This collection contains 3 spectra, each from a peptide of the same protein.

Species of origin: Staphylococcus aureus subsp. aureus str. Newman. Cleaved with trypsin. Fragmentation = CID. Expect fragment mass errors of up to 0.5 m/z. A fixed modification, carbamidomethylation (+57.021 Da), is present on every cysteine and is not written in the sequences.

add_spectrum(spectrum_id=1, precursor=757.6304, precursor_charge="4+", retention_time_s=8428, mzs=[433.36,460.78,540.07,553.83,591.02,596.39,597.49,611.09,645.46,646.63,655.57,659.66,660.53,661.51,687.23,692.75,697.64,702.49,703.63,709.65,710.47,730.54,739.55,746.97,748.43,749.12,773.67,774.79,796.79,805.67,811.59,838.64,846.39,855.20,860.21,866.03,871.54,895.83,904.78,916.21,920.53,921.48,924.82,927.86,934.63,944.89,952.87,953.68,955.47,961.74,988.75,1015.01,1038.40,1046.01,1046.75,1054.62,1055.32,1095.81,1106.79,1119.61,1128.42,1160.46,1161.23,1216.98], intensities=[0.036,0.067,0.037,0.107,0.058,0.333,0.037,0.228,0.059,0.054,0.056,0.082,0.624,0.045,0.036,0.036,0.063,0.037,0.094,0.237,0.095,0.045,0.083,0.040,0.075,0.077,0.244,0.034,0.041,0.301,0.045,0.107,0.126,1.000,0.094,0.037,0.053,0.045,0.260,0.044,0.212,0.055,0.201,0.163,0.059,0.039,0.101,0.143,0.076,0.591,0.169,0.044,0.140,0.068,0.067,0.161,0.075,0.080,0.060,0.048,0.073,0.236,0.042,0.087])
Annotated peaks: 433.36 y4+ | 596.39 y5+ | 709.65 y6+ | 838.64 y7+ | 953.68 y8+ | 805.67 y13++ | 855.20 y14++ | 904.78 y15++ | 961.74 y16++ | 1054.62 y17++ | 703.63 y17+++ | 1128.42 y18++ | 645.46 b5+ | 702.49 b6+ | 773.67 b7+ | 920.53 b8+ | 1106.79 b9+ | 553.83 b9++ | 611.09 b10++ | 660.53 b11++ | 860.21 b14++ | 924.82 b15++ | 988.75 b16++ | 659.66 b16+++ | 1038.40 b17++ | 1095.81 b18++ | 1160.46 b19++ | 1216.98 b20++ | 927.86 b23+++ | 739.55 y12-H2O++ | 952.87 y16-H2O++ | 597.49 y5+ isotope | 710.47 y6+ isotope | 774.79 b7+ isotope | 921.48 b8+ isotope
Suggested sequence: RPDYIGAFWNVVNWEKVDELYNATK - firm, 99%

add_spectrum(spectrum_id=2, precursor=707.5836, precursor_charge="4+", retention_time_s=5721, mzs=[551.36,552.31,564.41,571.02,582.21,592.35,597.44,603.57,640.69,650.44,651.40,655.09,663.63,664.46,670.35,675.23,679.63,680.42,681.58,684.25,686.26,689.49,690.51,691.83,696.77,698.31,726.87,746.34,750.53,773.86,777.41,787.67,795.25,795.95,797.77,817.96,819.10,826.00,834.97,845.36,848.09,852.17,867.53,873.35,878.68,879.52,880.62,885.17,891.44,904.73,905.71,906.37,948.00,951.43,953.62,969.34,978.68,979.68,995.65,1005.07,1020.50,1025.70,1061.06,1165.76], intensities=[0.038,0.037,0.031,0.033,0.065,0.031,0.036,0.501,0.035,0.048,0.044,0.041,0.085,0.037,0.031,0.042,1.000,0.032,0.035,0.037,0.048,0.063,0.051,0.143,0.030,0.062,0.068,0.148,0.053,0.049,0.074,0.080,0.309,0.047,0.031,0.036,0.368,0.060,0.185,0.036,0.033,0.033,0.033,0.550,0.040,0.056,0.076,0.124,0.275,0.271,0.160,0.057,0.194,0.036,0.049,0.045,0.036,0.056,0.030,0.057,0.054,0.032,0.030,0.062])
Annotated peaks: 904.73 y14++ | 603.57 y14+++ | 746.34 y18+++ | 795.25 y19+++ | 819.10 y20+++ | 891.44 b8+ | 1020.50 b9+ | 885.17 b22+++ | 873.35 y21+++ or b8-H2O+
Suggested sequence: LPYAFDALEPHFDKETM[Oxidation]EIHHDR - firm, 98%

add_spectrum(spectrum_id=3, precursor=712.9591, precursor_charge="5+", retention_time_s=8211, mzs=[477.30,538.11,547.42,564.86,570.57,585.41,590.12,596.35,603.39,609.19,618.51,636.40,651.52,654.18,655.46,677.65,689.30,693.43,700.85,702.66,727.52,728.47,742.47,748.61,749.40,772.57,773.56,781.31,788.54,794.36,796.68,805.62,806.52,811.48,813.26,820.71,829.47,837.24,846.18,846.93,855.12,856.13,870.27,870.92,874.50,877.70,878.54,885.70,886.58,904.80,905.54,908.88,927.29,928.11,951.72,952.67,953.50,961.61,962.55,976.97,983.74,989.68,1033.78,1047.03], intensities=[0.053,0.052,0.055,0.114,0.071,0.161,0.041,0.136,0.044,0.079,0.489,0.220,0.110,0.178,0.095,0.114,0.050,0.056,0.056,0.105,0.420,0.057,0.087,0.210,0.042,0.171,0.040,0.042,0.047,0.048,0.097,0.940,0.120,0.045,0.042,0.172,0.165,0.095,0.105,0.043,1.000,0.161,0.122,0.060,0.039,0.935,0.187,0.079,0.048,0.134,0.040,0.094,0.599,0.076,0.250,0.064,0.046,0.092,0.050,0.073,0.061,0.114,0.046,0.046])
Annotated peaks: 596.35 y5+ | 655.46 y11++ | 748.61 y12++ | 805.62 y13++ | 855.12 y14++ | 904.80 y15++ | 961.61 y16++ | 654.18 b11++ | 727.52 b12++ | 820.71 b13++ | 877.70 b14++ | 585.41 b14+++ | 927.29 b15++ | 651.52 b16+++ | 837.24 b20+++ | 870.27 b21+++ | 618.51 b10++ or b15+++
Suggested sequence: YQNKRPDYIGAFWNVVNWEKVDELYNATK - firm, 99%

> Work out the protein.
Superoxide dismutase [Mn/Fe] 1 (sodA, P0A0J1).

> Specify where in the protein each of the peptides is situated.
LPYAFDALEPHFDKETMEIHHDR (8-30), YQNKRPDYIGAFWNVVNWEKVDELYNATK (171-199), RPDYIGAFWNVVNWEKVDELYNATK (175-199).

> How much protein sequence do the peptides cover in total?
They cover 26% of the protein, 52 of its 199 residues.